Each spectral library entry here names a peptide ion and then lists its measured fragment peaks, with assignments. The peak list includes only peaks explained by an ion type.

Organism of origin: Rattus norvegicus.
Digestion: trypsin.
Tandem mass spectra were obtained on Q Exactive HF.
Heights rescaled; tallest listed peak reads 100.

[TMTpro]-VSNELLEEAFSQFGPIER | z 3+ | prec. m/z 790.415
```
- moz = 847.485, y = 100, id = b5
- moz = 734.401, y = 94, id = b4
- moz = 960.569, y = 45, id = b6
- moz = 933.479, y = 43, id = y8
- moz = 1080.548, y = 39, id = y9
- moz = 571.320, y = 33, id = y5
- moz = 718.388, y = 31, id = y6
- moz = 1151.585, y = 22, id = y10
- moz = 1089.612, y = 22, id = b7
- moz = 514.298, y = 18, id = y4
- moz = 1280.628, y = 16, id = y11
- moz = 120.081, y = 15, id = Imm-F
- moz = 1409.671, y = 14, id = y12
- moz = 175.119, y = 12, id = y1
- moz = 1218.654, y = 12, id = b8
- moz = 243.134, y = 11, id = int. EL
- moz = 846.439, y = 11, id = y7
- moz = 605.358, y = 11, id = b3
- moz = 259.092, y = 10, id = int. EE
- moz = 404.283, y = 9, id = b1
- moz = 1289.693, y = 8, id = b9
- moz = 1522.756, y = 5, id = y13
- moz = 304.161, y = 5, id = y2
- moz = 706.406, y = 5, id = a4
- moz = 819.490, y = 5, id = a5
- moz = 372.176, y = 5, id = int. LEE
- moz = 497.271, y = 4, id = y4-NH3
- moz = 241.082, y = 4, id = int. EE-H2O
- moz = 554.294, y = 4, id = y5-NH3
- moz = 829.421, y = 4, id = y7-NH3
- moz = 330.127, y = 4, id = int. EEA
- moz = 829.472, y = 4, id = b5-H2O
- moz = 491.315, y = 3, id = b2
- moz = 1391.657, y = 3, id = y12-H2O
- moz = 1262.614, y = 3, id = y11-H2O
- moz = 216.098, y = 3, id = int. SQ
```
Chance of being right: 99%